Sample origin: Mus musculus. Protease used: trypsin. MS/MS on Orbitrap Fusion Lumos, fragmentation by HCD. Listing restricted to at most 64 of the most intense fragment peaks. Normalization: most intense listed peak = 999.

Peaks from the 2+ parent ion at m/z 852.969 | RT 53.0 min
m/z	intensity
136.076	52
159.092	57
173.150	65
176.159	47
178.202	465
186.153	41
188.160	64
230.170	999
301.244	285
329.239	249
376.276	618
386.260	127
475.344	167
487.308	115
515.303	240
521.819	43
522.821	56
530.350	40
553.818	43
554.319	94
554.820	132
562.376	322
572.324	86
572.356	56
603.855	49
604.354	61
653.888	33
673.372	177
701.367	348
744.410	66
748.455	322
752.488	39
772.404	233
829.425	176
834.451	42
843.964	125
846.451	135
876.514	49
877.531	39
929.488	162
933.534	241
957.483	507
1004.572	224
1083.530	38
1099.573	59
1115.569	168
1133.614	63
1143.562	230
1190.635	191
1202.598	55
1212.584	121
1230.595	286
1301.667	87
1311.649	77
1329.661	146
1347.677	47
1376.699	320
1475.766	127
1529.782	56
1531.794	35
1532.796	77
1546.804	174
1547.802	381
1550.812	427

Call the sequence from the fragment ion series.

Precursor at m/z 852.969 and 2+, hence neutral mass 1703.923 Da.

In the y series, reading runs from the C-terminus and begins at water plus a proton (19.018):
y1 376.276: +357.258 = K(+229.16)
y2 475.344: +99.068 = V
y3 562.376: +87.032 = S
y4 748.455: +186.079 = W
y5 876.514: +128.059 = Q
y6 933.534: +57.020 = G
y7 1004.572: +71.038 = A
y8 1133.614: +129.042 = E
y9 1190.635: +57.021 = G
y(n) 1376.699: +186.064 = perhaps W, or A + D, or E + G (order unknown)
What remains between the final y ion and the whole peptide (MH+)? 328.23 = V with the terminal +229.16

In the b series, reading runs from the N-terminus and begins at a proton (1.007):
b1 329.239: +328.232 = V with the terminal +229.16
b2 386.260: +57.021 = G
b3 515.303: +129.043 = E
b4 572.324: +57.021 = G
b5 701.367: +129.043 = E
b6 772.404: +71.037 = A
b7 829.425: +57.021 = G
b8 957.483: +128.058 = Q
b9 1143.562: +186.079 = W
b10 1230.595: +87.033 = S
b11 1329.661: +99.066 = V
From: last b ion; to: whole peptide (MH+ - H2O); difference: 357.26 = K(+229.16)

The peptide [+229.1629]-VGEGEAGQWSVK[+229.1629] is the match, with a theoretical mass of 1703.925 Da.

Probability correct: 0.99
Assigned peaks: Imm-W 159.092, tag ion 230.170, a1 301.244, b1 329.239, y1 376.276, b2 386.260, y2 475.344, a3 487.308, b3 515.303, b4-H2O 554.319, y3 562.376, b4 572.324, a5 673.372, b5 701.367, a6 744.410, y4 748.455, b6 772.404, b7 829.425, precursor-H2O++ 843.964, y5 876.514, a8 929.488, y6 933.534, b8 957.483, y7 1004.572, a9 1115.569, y8 1133.614, b9 1143.562, y9 1190.635, a10 1202.598, b10-H2O 1212.584, b10 1230.595, y10-H2O 1301.667, b11-H2O 1311.649, b11 1329.661, y11 1376.699